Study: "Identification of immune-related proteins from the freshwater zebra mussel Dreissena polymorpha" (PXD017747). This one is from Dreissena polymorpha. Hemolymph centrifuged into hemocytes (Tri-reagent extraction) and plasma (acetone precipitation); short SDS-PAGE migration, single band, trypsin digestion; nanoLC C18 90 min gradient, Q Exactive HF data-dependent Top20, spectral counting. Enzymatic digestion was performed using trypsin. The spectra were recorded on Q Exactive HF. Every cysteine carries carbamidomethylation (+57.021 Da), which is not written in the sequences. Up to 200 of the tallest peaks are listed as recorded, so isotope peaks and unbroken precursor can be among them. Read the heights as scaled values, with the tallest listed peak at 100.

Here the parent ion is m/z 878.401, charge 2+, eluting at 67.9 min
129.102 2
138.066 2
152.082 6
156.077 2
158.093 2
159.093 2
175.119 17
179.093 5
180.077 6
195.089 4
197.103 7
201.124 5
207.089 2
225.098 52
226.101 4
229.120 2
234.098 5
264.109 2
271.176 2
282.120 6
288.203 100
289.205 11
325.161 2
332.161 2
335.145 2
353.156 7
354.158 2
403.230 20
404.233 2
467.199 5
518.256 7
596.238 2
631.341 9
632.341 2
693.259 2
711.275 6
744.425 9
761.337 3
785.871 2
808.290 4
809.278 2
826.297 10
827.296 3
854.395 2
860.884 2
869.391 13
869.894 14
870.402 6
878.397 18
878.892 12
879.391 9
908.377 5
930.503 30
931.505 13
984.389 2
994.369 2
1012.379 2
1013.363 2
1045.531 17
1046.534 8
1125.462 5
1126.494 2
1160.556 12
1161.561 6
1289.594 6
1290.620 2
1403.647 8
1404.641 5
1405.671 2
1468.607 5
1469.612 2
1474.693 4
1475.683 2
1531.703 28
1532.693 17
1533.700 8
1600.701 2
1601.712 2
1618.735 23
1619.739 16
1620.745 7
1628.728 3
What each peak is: 175.119 y1, 288.203 y2, 403.230 y3, 518.256 y4, 631.341 y5, 744.425 y6, 930.503 y7, 1045.531 y8, 1160.556 y9, 1289.594 y10, 1403.647 y11, 1474.693 y12, 1531.703 y13, 1618.735 y14, 225.098 b2, 282.120 b3, 353.156 b4, 467.199 b5, 596.238 b6, 711.275 b7, 826.297 b8, 1012.379 b9, 1125.462 b10, 1468.607 b13, 158.093 y1-NH3, 271.176 y2-NH3, 1601.712 y14-NH3, 207.089 b2-H2O, 264.109 b3-H2O, 335.145 b4-H2O, 693.259 b7-H2O, 808.290 b8-H2O, 994.369 b9-H2O, 197.103 a2, 325.161 a4, 869.391 p-H2O++, 878.397 p++, 201.124 int(ID-CO), 229.120 int(ID), 159.093 immonium W, 226.101 b2 13C, 289.205 y2 13C, 354.158 b4 13C, 404.233 y3 13C, 632.341 y5 13C, 827.296 b8 13C, 869.894 p-H2O++ 13C, 870.402 p-H2O++ 13C2, 878.892 p++ 13C, 879.391 p++ 13C2, 931.505 y7 13C, 1046.534 y8 13C, 1161.561 y9 13C, 1404.641 y11 13C, 1469.612 b13 13C, 1532.693 y13 13C, 1533.700 y13 13C2, 1619.739 y14 13C, 1620.745 y14 13C2
Plausible peptides: {"HSGANEDDWLIDDLR": "confident"}
Mods: none
Formula: C74H110N22O28
Bond coverage: 14 of 14
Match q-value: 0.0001
Measured neutral mass: 1754.787 Da
Order taken from the database: none